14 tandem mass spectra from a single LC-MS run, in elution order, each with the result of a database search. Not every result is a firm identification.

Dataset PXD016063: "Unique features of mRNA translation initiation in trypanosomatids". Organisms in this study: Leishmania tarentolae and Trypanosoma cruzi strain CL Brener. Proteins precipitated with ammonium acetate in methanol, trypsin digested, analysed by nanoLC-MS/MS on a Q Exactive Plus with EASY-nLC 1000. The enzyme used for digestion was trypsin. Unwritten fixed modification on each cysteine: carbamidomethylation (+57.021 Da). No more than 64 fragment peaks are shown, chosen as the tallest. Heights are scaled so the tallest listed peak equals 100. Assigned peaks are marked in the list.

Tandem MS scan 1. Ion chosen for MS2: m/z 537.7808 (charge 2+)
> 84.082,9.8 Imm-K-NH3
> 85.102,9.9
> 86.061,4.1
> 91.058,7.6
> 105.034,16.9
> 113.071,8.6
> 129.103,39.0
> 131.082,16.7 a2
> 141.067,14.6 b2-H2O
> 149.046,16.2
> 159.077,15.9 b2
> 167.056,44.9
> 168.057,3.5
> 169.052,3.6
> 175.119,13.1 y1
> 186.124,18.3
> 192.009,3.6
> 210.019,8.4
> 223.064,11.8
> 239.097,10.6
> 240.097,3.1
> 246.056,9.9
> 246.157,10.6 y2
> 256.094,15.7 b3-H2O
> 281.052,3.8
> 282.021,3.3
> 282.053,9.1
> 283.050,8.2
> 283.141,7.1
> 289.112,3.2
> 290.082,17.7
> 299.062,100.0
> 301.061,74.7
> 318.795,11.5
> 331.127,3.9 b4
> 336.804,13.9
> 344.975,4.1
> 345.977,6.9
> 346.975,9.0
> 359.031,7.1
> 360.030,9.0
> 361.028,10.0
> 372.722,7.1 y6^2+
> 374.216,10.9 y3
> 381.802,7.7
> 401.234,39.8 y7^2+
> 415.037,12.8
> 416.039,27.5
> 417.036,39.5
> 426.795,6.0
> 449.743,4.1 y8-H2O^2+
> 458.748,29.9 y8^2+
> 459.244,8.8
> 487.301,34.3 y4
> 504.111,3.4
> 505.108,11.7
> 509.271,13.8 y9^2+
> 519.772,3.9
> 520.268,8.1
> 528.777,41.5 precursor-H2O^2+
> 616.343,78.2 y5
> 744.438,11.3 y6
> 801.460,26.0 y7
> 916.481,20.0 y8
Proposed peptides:
- GTDGKELQAR: 0.99
PTMs: none
Calculated monoisotopic mass: 1073.5465 Da
Bonds covered: 9 of 9
Precursor neutral mass: 1073.547 Da
Residues the ladder does not order: none

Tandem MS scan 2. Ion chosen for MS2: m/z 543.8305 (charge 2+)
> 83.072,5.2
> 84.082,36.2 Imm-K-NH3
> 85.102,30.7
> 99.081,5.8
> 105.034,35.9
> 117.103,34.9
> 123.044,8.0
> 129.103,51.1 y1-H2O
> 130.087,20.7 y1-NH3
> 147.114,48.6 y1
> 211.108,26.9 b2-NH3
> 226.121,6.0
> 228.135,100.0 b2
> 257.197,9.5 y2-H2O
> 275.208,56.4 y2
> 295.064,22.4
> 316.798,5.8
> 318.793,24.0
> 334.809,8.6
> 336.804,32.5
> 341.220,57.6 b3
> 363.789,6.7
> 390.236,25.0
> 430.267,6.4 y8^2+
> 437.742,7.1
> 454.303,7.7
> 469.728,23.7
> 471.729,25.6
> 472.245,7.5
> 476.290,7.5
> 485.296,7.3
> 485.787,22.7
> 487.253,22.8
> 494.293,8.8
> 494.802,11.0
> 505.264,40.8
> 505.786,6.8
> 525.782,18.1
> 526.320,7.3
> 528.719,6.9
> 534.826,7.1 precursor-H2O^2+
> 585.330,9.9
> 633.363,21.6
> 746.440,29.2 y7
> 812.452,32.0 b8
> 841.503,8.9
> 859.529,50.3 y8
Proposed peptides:
- QVIESLAAKK: 0.90
PTMs: none
Calculated monoisotopic mass: 1085.6445 Da
Bonds covered: 4 of 9
Organism: Leishmania tarentolae
Precursor neutral mass: 1085.646 Da
Residues the ladder does not order: Q1-V2, E4-A8

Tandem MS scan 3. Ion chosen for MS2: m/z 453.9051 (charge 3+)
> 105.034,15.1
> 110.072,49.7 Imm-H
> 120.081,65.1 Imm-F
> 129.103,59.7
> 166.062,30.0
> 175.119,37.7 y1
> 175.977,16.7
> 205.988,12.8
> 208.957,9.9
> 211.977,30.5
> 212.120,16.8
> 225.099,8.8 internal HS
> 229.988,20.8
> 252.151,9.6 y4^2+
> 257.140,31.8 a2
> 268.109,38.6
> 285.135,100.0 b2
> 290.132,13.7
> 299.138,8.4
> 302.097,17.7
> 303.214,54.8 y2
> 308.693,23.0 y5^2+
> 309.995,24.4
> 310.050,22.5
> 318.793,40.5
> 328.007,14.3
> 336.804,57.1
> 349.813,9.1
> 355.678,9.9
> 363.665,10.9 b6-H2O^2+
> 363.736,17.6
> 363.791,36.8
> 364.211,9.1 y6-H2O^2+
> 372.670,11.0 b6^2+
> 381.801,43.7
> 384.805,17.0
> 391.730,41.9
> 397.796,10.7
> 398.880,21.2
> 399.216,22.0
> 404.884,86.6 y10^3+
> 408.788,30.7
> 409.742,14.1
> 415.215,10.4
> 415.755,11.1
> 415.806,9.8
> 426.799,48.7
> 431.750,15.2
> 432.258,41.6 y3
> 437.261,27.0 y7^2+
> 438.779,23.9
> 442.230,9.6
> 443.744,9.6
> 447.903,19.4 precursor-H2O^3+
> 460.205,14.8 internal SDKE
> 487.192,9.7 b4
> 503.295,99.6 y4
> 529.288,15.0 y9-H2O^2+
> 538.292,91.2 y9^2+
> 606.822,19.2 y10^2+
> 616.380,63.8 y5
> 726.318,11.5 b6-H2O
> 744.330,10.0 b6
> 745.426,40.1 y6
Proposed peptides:
- FHSDKELAEKR: 0.99
PTMs: none
Calculated monoisotopic mass: 1358.6943 Da
Bonds covered: 9 of 10
Organism: Trypanosoma cruzi
Precursor neutral mass: 1358.693 Da
Residues the ladder does not order: S3-D4

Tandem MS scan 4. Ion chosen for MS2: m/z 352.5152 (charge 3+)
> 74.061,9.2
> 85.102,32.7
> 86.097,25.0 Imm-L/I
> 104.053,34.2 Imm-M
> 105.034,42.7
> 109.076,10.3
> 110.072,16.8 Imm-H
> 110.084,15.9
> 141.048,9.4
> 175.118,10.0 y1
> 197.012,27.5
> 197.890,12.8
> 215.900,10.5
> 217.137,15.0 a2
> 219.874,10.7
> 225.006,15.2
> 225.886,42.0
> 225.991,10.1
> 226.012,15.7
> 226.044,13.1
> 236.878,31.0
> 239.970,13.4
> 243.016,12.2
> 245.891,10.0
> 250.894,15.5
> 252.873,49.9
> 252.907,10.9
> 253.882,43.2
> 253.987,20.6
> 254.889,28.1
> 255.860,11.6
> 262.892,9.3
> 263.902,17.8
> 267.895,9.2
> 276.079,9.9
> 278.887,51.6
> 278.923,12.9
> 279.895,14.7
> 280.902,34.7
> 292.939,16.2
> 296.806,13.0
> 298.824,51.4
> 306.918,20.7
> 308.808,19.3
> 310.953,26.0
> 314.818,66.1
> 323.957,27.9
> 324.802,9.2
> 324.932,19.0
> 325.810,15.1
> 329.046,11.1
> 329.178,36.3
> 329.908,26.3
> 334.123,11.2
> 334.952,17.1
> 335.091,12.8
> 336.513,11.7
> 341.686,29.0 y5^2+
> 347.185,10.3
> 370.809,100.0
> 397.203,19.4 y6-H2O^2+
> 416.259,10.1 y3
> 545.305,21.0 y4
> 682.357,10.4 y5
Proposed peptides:
- MIEHEQLR: 0.90
PTMs: none
Calculated monoisotopic mass: 1054.5230 Da
Bonds covered: 4 of 7
Precursor neutral mass: 1054.524 Da
Residues the ladder does not order: M1-E3, Q6-L7

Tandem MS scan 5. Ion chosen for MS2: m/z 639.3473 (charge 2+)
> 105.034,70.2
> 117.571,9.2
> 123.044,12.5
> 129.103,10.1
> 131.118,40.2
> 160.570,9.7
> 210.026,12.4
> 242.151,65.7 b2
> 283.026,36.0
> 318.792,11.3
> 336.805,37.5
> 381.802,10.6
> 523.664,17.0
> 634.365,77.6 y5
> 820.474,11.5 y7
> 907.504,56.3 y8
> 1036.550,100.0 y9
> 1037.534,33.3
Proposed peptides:
- LQESSVPYKAR: 0.90
PTMs: none
Calculated monoisotopic mass: 1276.6776 Da
Bonds covered: 4 of 10
Precursor neutral mass: 1276.680 Da
Residues the ladder does not order: L1-Q2, S5-V6, P7-R11

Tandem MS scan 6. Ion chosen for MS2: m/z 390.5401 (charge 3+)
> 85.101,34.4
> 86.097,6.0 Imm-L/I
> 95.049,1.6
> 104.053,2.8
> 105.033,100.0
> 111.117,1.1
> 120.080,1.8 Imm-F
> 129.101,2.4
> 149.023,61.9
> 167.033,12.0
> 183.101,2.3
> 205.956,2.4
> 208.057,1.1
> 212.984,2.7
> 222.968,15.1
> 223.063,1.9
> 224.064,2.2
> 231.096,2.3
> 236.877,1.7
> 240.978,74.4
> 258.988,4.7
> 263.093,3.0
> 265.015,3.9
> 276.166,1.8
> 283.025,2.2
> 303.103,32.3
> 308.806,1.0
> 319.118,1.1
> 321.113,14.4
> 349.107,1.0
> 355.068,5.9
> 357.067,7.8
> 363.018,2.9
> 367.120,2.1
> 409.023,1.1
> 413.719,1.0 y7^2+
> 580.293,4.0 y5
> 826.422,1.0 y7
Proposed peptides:
- LTEFVGHNPR: 0.60
- anything else: 0.40
Precursor neutral mass: 1168.598 Da

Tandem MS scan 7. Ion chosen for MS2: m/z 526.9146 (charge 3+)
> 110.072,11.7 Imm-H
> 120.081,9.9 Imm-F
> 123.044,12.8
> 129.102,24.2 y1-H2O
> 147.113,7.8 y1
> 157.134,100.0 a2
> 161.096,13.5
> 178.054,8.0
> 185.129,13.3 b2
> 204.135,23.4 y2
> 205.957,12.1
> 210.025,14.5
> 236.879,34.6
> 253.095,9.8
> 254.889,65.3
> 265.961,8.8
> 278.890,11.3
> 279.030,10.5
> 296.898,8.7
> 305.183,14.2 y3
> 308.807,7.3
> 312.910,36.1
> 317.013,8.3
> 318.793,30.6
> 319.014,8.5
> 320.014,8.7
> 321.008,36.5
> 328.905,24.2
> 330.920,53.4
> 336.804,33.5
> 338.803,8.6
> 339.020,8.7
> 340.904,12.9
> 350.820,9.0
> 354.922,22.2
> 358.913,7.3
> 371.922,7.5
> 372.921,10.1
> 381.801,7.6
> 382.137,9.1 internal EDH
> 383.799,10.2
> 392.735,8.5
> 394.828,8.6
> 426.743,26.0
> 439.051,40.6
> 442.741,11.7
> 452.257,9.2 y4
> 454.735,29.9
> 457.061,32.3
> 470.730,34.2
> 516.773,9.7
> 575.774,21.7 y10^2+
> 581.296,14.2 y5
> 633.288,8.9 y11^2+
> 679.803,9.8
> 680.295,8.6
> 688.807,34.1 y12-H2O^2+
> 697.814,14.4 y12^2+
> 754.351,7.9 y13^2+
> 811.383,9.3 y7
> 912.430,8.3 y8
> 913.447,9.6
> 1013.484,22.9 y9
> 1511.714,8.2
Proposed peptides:
- ALEDHTTTEEFTGK: 0.99
PTMs: none
Calculated monoisotopic mass: 1577.7209 Da
Bonds covered: 12 of 13
Organism: Trypanosoma cruzi
Precursor neutral mass: 1577.722 Da
Residues the ladder does not order: T8-E9

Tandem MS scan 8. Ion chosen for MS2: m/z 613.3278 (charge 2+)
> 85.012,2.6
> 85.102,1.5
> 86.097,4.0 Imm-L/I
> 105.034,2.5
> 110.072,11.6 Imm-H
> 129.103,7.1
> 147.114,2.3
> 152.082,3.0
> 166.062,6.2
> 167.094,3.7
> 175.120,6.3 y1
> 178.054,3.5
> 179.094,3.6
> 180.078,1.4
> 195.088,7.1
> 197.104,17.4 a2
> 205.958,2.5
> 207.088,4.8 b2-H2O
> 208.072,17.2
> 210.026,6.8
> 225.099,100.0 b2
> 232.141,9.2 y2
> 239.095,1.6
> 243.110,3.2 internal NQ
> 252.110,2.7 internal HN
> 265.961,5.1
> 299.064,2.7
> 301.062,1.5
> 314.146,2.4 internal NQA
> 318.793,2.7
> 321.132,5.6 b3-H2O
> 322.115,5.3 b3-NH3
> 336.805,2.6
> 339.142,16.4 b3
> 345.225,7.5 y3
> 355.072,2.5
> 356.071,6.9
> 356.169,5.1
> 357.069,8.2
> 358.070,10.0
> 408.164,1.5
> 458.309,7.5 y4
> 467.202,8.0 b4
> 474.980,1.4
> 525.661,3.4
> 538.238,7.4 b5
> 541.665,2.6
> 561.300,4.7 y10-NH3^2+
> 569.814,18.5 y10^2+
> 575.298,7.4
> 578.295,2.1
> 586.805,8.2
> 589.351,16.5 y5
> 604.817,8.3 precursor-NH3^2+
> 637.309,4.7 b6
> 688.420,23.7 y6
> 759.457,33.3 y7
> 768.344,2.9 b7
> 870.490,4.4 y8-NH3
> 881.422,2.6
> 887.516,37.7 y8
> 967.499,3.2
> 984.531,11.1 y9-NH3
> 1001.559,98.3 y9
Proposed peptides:
- SHNQAVMLLGR: 0.99
PTMs: none
Calculated monoisotopic mass: 1224.6397 Da
Bonds covered: 10 of 10
Precursor neutral mass: 1224.641 Da
Residues the ladder does not order: none

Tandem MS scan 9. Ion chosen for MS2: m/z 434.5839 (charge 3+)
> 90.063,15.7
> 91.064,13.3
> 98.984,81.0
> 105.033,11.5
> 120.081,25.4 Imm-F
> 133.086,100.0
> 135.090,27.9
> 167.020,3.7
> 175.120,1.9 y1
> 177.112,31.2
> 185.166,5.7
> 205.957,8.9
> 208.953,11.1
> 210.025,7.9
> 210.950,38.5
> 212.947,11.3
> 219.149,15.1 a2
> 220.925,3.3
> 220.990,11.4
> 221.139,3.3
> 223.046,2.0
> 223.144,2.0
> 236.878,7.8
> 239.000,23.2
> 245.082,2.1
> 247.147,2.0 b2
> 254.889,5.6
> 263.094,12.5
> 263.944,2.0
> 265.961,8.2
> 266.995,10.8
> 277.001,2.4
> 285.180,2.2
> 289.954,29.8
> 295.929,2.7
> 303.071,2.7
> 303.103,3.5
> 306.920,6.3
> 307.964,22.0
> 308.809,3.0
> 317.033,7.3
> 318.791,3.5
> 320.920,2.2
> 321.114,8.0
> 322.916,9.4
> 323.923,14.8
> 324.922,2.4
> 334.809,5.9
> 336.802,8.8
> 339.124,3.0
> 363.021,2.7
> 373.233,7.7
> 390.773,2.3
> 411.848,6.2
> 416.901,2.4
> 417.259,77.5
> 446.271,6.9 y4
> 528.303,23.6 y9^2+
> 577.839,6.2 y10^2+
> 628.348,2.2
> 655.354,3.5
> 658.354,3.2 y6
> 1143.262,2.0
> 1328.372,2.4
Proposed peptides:
- FVIRQPDGTLR: 0.90
PTMs: none
Calculated monoisotopic mass: 1300.7252 Da
Bonds covered: 5 of 10
Organism: Trypanosoma cruzi
Precursor neutral mass: 1300.730 Da
Residues the ladder does not order: I3-Q5, P6-D7, G8-L10

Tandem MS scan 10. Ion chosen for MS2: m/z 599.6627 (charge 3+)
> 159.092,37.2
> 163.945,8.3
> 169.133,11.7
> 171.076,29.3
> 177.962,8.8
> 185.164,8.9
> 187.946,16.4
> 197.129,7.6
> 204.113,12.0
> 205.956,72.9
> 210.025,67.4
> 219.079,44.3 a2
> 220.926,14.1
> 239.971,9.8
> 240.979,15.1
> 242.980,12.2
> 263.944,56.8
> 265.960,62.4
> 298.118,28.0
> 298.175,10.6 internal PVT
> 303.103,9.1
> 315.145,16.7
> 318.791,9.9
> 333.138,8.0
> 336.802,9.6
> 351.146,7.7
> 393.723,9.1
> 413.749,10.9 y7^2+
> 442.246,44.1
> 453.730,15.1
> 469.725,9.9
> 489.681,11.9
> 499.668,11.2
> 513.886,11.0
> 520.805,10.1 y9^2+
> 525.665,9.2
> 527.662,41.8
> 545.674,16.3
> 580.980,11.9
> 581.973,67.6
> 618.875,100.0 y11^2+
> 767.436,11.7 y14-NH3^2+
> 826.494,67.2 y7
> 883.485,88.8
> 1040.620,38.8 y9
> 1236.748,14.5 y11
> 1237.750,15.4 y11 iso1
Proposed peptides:
- DMQSVPVTLPKQQGLR: 0.60
- anything else: 0.40
Precursor neutral mass: 1795.966 Da

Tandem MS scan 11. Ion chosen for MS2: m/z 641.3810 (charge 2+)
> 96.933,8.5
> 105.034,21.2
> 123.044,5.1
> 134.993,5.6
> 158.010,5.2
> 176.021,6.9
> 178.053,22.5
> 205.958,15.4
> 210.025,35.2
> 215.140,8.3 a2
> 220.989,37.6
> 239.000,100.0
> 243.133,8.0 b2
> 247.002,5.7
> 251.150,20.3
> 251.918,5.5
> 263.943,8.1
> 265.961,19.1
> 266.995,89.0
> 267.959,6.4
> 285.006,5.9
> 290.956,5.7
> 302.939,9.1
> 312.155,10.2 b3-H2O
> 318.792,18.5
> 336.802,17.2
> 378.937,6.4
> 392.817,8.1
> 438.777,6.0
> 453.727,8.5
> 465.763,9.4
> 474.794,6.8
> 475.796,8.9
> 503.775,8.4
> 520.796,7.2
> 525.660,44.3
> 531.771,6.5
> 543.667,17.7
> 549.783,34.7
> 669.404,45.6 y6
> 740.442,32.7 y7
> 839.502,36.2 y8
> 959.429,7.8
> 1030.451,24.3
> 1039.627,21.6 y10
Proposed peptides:
- LESLVAPVQAVR: 0.90
PTMs: none
Calculated monoisotopic mass: 1280.7452 Da
Bonds covered: 4 of 11
Precursor neutral mass: 1280.747 Da
Residues the ladder does not order: L1-E2, S3-L4, P7-R12

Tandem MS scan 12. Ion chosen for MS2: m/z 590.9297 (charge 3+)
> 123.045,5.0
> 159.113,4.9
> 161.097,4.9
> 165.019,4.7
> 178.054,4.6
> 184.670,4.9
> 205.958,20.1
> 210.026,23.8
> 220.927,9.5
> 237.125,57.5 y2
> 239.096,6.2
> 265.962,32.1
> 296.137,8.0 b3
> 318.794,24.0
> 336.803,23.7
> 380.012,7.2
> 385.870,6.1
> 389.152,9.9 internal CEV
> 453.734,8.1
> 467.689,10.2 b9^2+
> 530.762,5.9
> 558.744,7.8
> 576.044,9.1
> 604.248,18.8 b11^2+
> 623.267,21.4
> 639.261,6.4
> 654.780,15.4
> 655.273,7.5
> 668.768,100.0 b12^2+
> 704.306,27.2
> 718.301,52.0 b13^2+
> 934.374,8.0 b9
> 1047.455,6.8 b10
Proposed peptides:
- SAHDAEEGHICEVVFA: 0.90
PTMs: only the fixed ones
Calculated monoisotopic mass: 1769.7679 Da
Bonds covered: 7 of 15
Organism: Trypanosoma cruzi
Precursor neutral mass: 1769.767 Da
Residues the ladder does not order: S1-H3, D4-H9, F15-A16

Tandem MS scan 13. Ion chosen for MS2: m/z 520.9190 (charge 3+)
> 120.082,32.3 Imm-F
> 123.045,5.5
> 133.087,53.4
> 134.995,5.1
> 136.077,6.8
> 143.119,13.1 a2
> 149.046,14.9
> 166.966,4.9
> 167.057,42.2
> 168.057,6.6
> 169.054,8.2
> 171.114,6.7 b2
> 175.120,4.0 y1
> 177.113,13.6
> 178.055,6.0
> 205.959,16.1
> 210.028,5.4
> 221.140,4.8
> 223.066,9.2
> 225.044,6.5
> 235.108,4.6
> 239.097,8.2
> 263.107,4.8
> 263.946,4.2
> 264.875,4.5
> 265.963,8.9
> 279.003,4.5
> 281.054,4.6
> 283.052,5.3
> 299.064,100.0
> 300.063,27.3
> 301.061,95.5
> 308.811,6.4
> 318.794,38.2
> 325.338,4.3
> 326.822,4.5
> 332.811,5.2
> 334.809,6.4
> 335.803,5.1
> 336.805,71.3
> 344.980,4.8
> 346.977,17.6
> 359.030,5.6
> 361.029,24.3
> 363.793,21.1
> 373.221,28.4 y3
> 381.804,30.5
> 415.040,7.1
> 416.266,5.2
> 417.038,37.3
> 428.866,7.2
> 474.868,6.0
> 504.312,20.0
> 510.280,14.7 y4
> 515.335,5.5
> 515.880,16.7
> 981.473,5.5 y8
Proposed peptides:
- VAFDFDDQLHPTR: 0.90
PTMs: none
Calculated monoisotopic mass: 1559.7369 Da
Bonds covered: 5 of 12
Precursor neutral mass: 1559.735 Da
Residues the ladder does not order: V1-A2, F3-F5, D6-L9, P11-T12

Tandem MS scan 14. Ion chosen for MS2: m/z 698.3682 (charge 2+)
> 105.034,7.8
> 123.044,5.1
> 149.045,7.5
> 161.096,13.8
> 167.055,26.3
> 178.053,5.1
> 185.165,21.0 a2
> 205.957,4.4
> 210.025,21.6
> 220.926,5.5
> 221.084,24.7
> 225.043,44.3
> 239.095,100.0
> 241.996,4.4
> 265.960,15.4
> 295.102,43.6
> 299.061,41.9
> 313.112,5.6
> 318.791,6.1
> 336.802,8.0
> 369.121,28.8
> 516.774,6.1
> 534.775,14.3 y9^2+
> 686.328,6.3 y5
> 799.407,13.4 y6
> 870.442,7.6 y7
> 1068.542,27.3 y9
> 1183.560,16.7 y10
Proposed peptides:
- VLDPTALQYYGR: 0.90
PTMs: none
Calculated monoisotopic mass: 1394.7194 Da
Bonds covered: 5 of 11
Precursor neutral mass: 1394.722 Da
Residues the ladder does not order: V1-L2, P4-T5, Q8-R12